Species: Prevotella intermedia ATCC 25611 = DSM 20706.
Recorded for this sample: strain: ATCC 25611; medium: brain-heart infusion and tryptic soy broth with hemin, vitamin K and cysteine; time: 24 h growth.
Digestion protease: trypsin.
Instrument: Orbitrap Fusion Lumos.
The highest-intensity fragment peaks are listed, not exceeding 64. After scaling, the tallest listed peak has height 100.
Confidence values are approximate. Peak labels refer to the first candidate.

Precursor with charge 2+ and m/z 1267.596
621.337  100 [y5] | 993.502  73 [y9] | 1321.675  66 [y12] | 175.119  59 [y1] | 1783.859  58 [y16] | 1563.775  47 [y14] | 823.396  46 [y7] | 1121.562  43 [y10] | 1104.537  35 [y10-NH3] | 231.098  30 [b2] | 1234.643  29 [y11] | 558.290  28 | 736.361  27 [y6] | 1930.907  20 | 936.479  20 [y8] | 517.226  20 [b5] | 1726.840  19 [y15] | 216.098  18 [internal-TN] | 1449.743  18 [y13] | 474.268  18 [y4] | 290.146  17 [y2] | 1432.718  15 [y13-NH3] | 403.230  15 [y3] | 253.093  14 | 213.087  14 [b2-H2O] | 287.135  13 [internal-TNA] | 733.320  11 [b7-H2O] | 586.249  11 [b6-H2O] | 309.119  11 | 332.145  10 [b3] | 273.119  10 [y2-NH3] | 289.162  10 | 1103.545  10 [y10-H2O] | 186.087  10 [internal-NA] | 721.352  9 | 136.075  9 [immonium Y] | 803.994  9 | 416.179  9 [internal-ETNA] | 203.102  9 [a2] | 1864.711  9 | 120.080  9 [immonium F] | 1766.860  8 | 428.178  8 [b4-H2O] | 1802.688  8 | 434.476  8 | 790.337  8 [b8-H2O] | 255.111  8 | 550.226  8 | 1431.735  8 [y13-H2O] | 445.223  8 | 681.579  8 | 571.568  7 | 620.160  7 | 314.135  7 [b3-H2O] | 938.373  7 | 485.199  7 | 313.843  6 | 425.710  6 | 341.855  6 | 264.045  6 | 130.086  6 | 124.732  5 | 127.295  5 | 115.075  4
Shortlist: {"TETNASFGYNQSIQGLSDFALDR": "almost certain, 99%"}
Modifications: none | Elemental formula: C109H164N30O40 | Theoretical neutral mass: 2533.1721 Da | Cleavages seen: 19 of 22